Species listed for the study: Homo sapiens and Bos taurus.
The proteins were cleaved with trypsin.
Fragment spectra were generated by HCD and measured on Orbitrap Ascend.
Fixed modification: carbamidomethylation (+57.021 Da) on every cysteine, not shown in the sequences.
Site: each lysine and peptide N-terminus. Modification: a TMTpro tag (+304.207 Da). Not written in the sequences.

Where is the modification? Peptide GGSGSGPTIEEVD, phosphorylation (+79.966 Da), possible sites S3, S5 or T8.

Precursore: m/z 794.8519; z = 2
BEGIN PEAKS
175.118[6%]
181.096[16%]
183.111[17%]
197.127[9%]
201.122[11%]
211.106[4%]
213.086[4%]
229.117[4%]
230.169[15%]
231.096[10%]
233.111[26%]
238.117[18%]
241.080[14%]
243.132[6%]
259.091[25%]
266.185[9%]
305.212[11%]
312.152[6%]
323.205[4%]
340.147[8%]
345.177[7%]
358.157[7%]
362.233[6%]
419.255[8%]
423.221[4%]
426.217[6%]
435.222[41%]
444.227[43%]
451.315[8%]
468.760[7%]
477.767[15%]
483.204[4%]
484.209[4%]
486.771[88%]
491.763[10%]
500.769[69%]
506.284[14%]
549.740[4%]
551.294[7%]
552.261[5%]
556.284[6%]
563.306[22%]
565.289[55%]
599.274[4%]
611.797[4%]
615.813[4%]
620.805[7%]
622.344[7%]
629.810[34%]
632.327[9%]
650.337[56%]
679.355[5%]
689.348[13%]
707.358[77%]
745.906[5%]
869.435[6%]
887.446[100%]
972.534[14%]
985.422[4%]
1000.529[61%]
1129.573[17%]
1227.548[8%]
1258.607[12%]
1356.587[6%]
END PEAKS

The peptide is GGSGSGPT[+79.9663]IEEVD, with the modification on T8. b5 at 650.337 and b6 at 707.358 can be matched with the modification on T8, but not with it on S5. Localization to T8 is in line with b4 at 563.306, b5 at 650.337 and b6 at 707.358; localization to S3 is not.

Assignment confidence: 99%
Assigned peaks: 233.111: y2, 305.212: intact tag, 340.147: internal EEV-H2O, 358.157: internal EEV, 362.233: b1, 419.255: b2, 506.284: b3, 563.306: b4, 622.344: a5, 632.327: b5-H2O, 650.337: b5, 689.348: b6-H2O, 707.358: b6, 887.446: b8-H3PO4, 985.422: b8, 1000.529: b9-H3PO4, 1129.573: b10-H3PO4, 1227.548: b10, 1258.607: b11-H3PO4, 1356.587: b11